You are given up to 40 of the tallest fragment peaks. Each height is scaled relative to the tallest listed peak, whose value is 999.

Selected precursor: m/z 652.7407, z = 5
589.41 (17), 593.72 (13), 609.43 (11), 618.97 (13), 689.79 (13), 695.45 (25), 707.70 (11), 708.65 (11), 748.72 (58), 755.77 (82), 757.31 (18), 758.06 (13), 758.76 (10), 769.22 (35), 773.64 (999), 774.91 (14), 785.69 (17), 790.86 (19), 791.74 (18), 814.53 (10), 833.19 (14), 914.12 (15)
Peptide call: AVAGSHPVAVQC[+57.0215]QEAQLVVTVHRD[+57.0215]LFGTGR
Reliability: speculative
Next best: AVAGSHPVAVQC[+57.0215]QEAQLVVTVH[+57.0215]RDLFGTGR (speculative)
The doubt is over which residue is modified.
Measured neutral mass: 3258.667 Da
Fragment assignments (best match):
  695.45 y18+++
  755.77 b22-H2O+++ or b22-NH3+++

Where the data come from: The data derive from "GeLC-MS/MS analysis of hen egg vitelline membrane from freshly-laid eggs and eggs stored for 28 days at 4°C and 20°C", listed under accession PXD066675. Source organism: Gallus gallus. Digested with trypsin. Data were collected on LTQ Orbitrap Velos. The fragment scans are low resolution (about ±0.5 m/z).